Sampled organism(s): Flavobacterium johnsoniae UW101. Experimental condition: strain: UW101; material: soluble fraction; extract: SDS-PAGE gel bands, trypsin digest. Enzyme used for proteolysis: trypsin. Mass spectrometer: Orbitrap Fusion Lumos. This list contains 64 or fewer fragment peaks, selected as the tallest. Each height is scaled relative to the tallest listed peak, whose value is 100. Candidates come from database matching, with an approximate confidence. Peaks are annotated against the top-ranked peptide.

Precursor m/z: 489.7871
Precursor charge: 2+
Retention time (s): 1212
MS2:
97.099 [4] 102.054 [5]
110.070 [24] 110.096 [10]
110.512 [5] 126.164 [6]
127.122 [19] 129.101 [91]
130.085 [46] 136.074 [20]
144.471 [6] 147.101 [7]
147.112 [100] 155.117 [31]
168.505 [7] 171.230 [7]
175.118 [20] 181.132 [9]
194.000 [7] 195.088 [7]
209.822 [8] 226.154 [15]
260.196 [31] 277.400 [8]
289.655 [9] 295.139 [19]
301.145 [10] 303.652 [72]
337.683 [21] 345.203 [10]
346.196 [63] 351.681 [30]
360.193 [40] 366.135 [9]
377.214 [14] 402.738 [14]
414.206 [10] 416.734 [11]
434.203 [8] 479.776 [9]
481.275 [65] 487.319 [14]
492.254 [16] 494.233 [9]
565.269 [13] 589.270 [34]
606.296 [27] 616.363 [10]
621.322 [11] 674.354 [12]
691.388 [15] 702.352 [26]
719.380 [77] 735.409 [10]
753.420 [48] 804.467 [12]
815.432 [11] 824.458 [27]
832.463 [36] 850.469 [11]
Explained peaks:
* 147.112 = y1 +K
* 260.196 = y2 +L
* 487.319 = y4 +NL
* 616.363 = y5 +E
* 753.420 = y6 +H
* 377.214 = y6++
* 824.458 = y7 +A
* 155.117 = b1 +(+26.02)-K
* 226.154 = b2 +A
* 492.254 = b4 +HE
* 606.296 = b5 +N
* 303.652 = b5++
* 719.380 = b6 +L
* 360.193 = b6++
* 832.463 = b7 +L
* 416.734 = b7++
* 129.101 = y1-H2O
* 130.085 = y1-NH3
* 735.409 = y6-H2O
* 345.203 = b3-H2O
* 589.270 = b5-NH3
* 295.139 = b5-NH3++
* 702.352 = b6-NH3
* 351.681 = b6-NH3++
* 815.432 = b7-NH3
* 127.122 = a1
* 691.388 = a6
* 804.467 = a7
* 481.275 = precursor-NH3++
* 494.233 = internal-HENL
* 102.054 = immonium E
* 110.070 = immonium H
Rank 1: (+26.02)-KAHENLLK, 85%
PTMs: an acetaldehyde adduct on the N-terminus | Matched intensity: 75% | Protein: ATP-dependent 6-phosphofructokinase (pfkA, A5FB25) | Residues: 88-95 | Organism: Flavobacterium johnsoniae | Precursor neutral mass: 977.560 Da | Stretches of unproven order: none